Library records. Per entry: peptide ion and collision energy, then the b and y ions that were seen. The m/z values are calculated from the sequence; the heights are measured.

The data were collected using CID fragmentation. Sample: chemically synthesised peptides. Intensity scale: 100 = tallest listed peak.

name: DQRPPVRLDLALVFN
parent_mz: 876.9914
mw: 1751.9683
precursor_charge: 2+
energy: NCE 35
peakList:
  400.194: 2  # b3
  481.780: 6  # b8^2
  539.294: 7  # b9^2
  631.354: 1  # b11^2
  676.403: 2  # y6
  687.896: 3  # b12^2
  737.430: 6  # b13^2
  755.449: 2  # y13^2
  810.965: 100  # b14^2
  819.478: 97  # y14^2
  849.469: 2  # b7
  962.553: 2  # b8
  1077.580: 4  # b9
  1353.789: 8  # y12

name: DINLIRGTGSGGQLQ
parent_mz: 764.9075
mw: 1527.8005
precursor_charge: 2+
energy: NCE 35
peakList:
  229.118: 2  # b2
  260.160: 16  # y2
  343.161: 14  # b3
  388.219: 3  # y3
  445.241: 5  # y4
  456.245: 27  # b4
  502.262: 14  # y5
  537.289: 1  # y11^2
  542.791: 1  # b11^2
  569.329: 20  # b5
  571.302: 3  # b12^2
  589.294: 20  # y6
  593.831: 2  # y12^2
  635.331: 19  # b13^2
  646.315: 53  # y7
  650.852: 20  # y13^2
  691.873: 100  # b14^2
  707.394: 6  # y14^2
  725.430: 71  # b6
  747.363: 75  # y8
  782.452: 10  # b7
  804.385: 55  # y9
  883.500: 72  # b8
  940.521: 29  # b9
  960.486: 61  # y10
  1027.553: 33  # b10
  1073.570: 29  # y11
  1084.575: 16  # b11
  1141.596: 10  # b12
  1186.654: 8  # y12
  1269.655: 46  # b13
  1300.697: 2  # y13
  1382.739: 49  # b14

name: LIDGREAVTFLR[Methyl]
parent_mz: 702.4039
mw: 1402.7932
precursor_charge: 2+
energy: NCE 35
peakList:
  449.287: 2  # y3
  503.296: 2  # y8^2
  531.806: 100  # y9^2
  550.335: 4  # y4
  551.798: 1  # b10^2
  555.325: 3  # b5
  589.320: 6  # y10^2
  645.862: 3  # y11^2
  649.403: 3  # y5
  684.367: 15  # b6
  720.440: 5  # y6
  849.483: 9  # y7
  854.473: 2  # b8
  955.521: 2  # b9
  1102.589: 4  # b10
  1215.673: 10  # b11

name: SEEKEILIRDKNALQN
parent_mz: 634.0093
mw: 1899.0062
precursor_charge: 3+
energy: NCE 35
peakList:
  217.082: 7  # b2
  261.119: 5  # y2
  346.124: 4  # b3
  358.677: 2  # b6^2
  374.203: 2  # y3
  401.706: 2  # y7^2
  415.219: 3  # b7^2
  445.241: 2  # y4
  471.761: 2  # b8^2
  474.219: 4  # b4
  479.757: 3  # y8^2
  536.299: 7  # y9^2
  549.811: 7  # b9^2
  559.283: 4  # y5
  592.841: 6  # y10^2
  603.262: 18  # b5
  607.325: 9  # b10^2
  649.383: 10  # y11^2
  671.372: 11  # b11^2
  687.378: 3  # y6
  713.904: 42  # y12^2
  716.346: 8  # b6
  728.394: 7  # b12^2
  763.912: 27  # b13^2
  777.952: 34  # y13^2
  802.405: 6  # y7
  820.454: 100  # b14^2
  829.430: 11  # b7
  842.473: 51  # y14^2
  884.484: 52  # b15^2
  906.994: 1  # y15^2
  942.514: 4  # b8
  1213.642: 2  # b10

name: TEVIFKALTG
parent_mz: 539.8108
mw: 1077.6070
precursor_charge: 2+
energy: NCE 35
peakList:
  177.087: 12  # y2
  231.098: 55  # b2
  290.171: 1  # y3
  330.166: 52  # b3
  361.208: 1  # y4
  424.766: 12  # y8^2
  443.250: 36  # b4
  451.771: 4  # b8^2
  489.303: 23  # y5
  502.295: 23  # b9^2
  590.318: 17  # b5
  636.372: 81  # y6
  718.413: 5  # b6
  749.456: 78  # y7
  789.451: 4  # b7
  848.524: 100  # y8
  902.535: 45  # b8

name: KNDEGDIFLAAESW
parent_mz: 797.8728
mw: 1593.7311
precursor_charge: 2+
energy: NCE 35
peakList:
  292.129: 40  # y2
  358.172: 2  # b3
  421.172: 12  # y3
  487.215: 4  # b4
  492.209: 26  # y4
  516.753: 2  # b9^2
  544.236: 3  # b5
  552.272: 4  # b10^2
  563.246: 32  # y5
  587.791: 9  # b11^2
  652.312: 13  # b12^2
  659.263: 13  # b6
  676.330: 31  # y6
  695.828: 34  # b13^2
  772.347: 65  # b7
  823.398: 39  # y7
  919.416: 51  # b8
  936.483: 6  # y8
  1032.500: 91  # b9
  1103.537: 100  # b10
  1108.531: 4  # y10
  1174.574: 55  # b11
  1237.573: 2  # y11
  1303.616: 64  # b12
  1352.600: 1  # y12
  1390.649: 18  # b13

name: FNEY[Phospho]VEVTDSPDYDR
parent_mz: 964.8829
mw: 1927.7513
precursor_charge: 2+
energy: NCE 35
peakList:
  290.146: 4  # y2
  391.161: 5  # b3
  434.178: 2  # y7^2
  453.209: 20  # y3
  484.701: 4  # y8^2
  534.236: 3  # y9^2
  568.236: 9  # y4
  598.757: 2  # y10^2
  634.191: 22  # b4
  648.291: 8  # y11^2
  665.289: 63  # y5
  733.259: 38  # b5
  752.321: 100  # y6
  769.806: 4  # y12^2
  834.327: 24  # y13^2
  862.302: 47  # b6
  867.348: 59  # y7
  891.349: 14  # y14^2
  961.370: 1  # b7
  968.396: 6  # y8
  1062.418: 15  # b8
  1067.464: 47  # y9
  1177.445: 24  # b9
  1196.507: 48  # y10
  1264.477: 19  # b10
  1295.575: 16  # y11
  1361.530: 3  # b11
  1476.557: 3  # b12
  1538.605: 9  # y12
  1639.620: 5  # b13
  1667.647: 2  # y13
  1754.647: 11  # b14

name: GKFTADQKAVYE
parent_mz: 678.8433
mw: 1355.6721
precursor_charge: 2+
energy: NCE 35
peakList:
  310.656: 1  # b6^2
  311.124: 48  # y2
  333.192: 7  # b3
  410.192: 4  # y3
  434.240: 11  # b4
  462.227: 9  # y8^2
  474.251: 6  # b9^2
  481.229: 4  # y4
  505.277: 13  # b5
  523.785: 20  # b10^2
  586.285: 2  # y10^2
  605.317: 95  # b11^2
  609.324: 8  # y5
  620.304: 39  # b6
  650.333: 2  # y11^2
  737.383: 23  # y6
  748.362: 9  # b7
  852.410: 17  # y7
  876.457: 13  # b8
  923.447: 13  # y8
  947.495: 13  # b9
  1024.495: 28  # y9
  1046.563: 100  # b10
  1171.563: 24  # y10
  1209.626: 4  # b11

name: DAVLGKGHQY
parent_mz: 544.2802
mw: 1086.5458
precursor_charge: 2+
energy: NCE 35
peakList:
  182.081: 1  # y1
  187.071: 20  # b2
  286.140: 56  # b3
  292.674: 26  # b6^2
  310.140: 10  # y2
  345.172: 1  # y6^2
  389.714: 5  # b8^2
  399.224: 11  # b4
  401.714: 29  # y7^2
  447.199: 3  # y3
  451.248: 43  # y8^2
  453.743: 100  # b9^2
  456.245: 4  # b5
  486.767: 30  # y9^2
  504.220: 15  # y4
  584.340: 2  # b6
  632.315: 11  # y5
  641.362: 2  # b7
  689.337: 99  # y6
  778.421: 55  # b8
  802.421: 78  # y7
  901.489: 6  # y8
  906.479: 1  # b9

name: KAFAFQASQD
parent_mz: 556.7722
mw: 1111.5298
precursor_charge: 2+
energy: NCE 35
peakList:
  200.139: 3  # b2
  262.103: 24  # y2
  347.208: 23  # b3
  349.135: 35  # y3
  382.708: 10  # b7^2
  418.245: 52  # b4
  420.173: 35  # y4
  426.224: 24  # b8^2
  490.253: 93  # b9^2
  548.231: 17  # y5
  565.313: 91  # b5
  693.372: 77  # b6
  695.299: 36  # y6
  764.409: 100  # b7
  766.337: 22  # y7
  851.441: 63  # b8
  913.405: 10  # y8
  979.500: 11  # b9
  984.442: 1  # y9

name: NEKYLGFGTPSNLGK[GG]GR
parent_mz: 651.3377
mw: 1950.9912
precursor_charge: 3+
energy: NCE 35
peakList:
  232.140: 4  # y2
  244.093: 3  # b2
  322.696: 1  # y5^2
  372.188: 5  # b3
  379.717: 2  # y6^2
  423.233: 1  # y7^2
  426.716: 2  # b7^2
  455.227: 3  # b8^2
  471.759: 100  # y8^2
  474.278: 8  # y3
  505.751: 9  # b9^2
  522.283: 9  # y9^2
  531.300: 46  # y4
  535.251: 5  # b4
  550.794: 6  # y10^2
  554.277: 1  # b10^2
  597.793: 2  # b11^2
  624.328: 6  # y11^2
  644.384: 14  # y5
  705.357: 3  # b6
  709.381: 5  # y13^2
  711.357: 15  # b13^2
  739.867: 2  # b14^2
  758.427: 10  # y6
  790.913: 3  # y14^2
  845.459: 14  # y7
  852.425: 12  # b7
  854.960: 6  # y15^2
  860.936: 5  # b15^2
  889.447: 1  # b16^2
  909.446: 5  # b8
  919.481: 3  # y16^2
  942.512: 38  # y8
  1010.494: 23  # b9

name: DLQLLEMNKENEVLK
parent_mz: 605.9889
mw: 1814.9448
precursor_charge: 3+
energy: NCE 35
peakList:
  229.118: 6  # b2
  357.177: 8  # b3
  470.261: 6  # b4
  487.269: 3  # y8^2
  543.287: 2  # b9^2
  552.790: 8  # y9^2
  583.345: 6  # b5
  617.311: 17  # y10^2
  664.829: 1  # b11^2
  673.853: 24  # y11^2
  712.388: 3  # b6
  729.351: 2  # b12^2
  730.395: 74  # y12^2
  731.393: 14  # y6
  778.885: 3  # b13^2
  794.424: 100  # y13^2
  835.427: 3  # b14^2
  843.428: 2  # b7

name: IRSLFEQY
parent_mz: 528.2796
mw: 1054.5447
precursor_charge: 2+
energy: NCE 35
peakList:
  182.081: 39  # y1
  270.192: 18  # b2
  309.192: 2  # b5^2
  310.140: 21  # y2
  357.224: 2  # b3
  373.713: 12  # b6^2
  437.743: 87  # b7^2
  439.182: 13  # y3
  470.309: 29  # b4
  471.738: 8  # y7^2
  586.251: 13  # y4
  617.377: 62  # b5
  746.420: 59  # b6
  786.367: 16  # y6
  874.478: 100  # b7

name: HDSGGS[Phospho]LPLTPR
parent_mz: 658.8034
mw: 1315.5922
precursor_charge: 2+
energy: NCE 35
peakList:
  253.093: 50  # b2
  272.172: 29  # y2
  311.087: 1  # b6^2
  340.125: 8  # b3
  348.724: 4  # y6^2
  367.629: 4  # b7^2
  373.219: 26  # y3
  397.147: 3  # b4
  416.155: 3  # b8^2
  432.223: 2  # y7^2
  454.168: 7  # b5
  460.734: 2  # y8^2
  472.697: 7  # b9^2
  486.303: 7  # y4
  489.244: 2  # y9^2
  523.221: 36  # b10^2
  532.760: 3  # y10^2
  571.748: 2  # b11^2
  583.356: 100  # y5
  590.274: 8  # y11^2
  696.440: 35  # y6
  734.250: 9  # b7
  831.303: 4  # b8
  863.439: 4  # y7
  920.460: 4  # y8
  944.387: 15  # b9
  977.482: 9  # y9
  1045.435: 16  # b10
  1064.514: 36  # y10
  1142.488: 2  # b11
  1179.541: 10  # y11